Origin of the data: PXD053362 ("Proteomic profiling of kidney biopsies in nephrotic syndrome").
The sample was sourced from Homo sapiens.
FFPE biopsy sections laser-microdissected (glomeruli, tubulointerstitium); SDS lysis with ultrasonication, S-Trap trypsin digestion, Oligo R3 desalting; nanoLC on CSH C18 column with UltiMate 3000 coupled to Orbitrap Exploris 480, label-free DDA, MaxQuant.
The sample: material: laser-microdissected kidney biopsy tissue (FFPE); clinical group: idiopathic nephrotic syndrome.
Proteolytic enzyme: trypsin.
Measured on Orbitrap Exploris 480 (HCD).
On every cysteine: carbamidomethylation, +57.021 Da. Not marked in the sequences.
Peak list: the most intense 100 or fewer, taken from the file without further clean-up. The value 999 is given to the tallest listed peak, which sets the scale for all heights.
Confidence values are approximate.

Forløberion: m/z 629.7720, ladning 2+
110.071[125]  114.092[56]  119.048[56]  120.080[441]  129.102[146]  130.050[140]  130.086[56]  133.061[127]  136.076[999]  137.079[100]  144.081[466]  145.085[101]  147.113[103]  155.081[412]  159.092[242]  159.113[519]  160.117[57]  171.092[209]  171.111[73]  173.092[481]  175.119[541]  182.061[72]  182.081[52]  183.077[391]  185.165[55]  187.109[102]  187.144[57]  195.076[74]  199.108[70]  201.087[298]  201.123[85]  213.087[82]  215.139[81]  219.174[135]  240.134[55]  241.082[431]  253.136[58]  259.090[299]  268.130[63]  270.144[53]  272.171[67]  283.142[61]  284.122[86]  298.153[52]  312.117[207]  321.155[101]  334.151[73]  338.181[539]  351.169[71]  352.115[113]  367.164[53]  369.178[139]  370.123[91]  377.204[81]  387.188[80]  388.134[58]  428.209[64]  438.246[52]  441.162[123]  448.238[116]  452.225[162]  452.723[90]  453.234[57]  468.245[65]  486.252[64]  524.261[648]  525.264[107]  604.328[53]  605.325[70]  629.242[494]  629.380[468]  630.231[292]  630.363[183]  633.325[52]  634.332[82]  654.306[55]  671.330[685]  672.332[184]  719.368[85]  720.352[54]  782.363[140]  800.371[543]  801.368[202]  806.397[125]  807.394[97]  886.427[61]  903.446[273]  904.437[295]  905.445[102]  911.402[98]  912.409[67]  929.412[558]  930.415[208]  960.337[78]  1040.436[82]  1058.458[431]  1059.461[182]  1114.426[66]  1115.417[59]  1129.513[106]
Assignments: y1 +R 175.119 | y2 +Y 338.181 | y3 +W 524.261 | y4 +F 671.330 | y5 +E 800.371 | y6 +E 929.412 | y7 +E 1058.458 | b2 +EA 201.087 | y2-NH3 321.155 | y4-NH3 654.306 | y5-H2O 782.363 | y6-H2O 911.402 | b2-H2O 183.077 | b3-H2O 312.117 | b4-H2O 441.162 | a2 173.092 | internal EE-H2O 241.082 | internal EE 259.090 | internal EEE-H2O 370.123 | internal EEE 388.134 | imm(F) 120.080 | imm(Y) 136.076 | imm(W) 159.092 | imm(Y) isotope 137.079 | y3 isotope 525.264 | y4 isotope 672.332 | y5 isotope 801.368 | y6-H2O isotope 912.409 | y6 isotope 930.415 | y7 isotope 1059.461
Top hit: EAEEEFWYR
Estimated probability: 0.99
Other possibilities: n/a
Precursor error: -0.6 ppm; Intensity explained: 53%; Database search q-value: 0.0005; Species: Homo sapiens; Residues the ladder does not order: E1-A2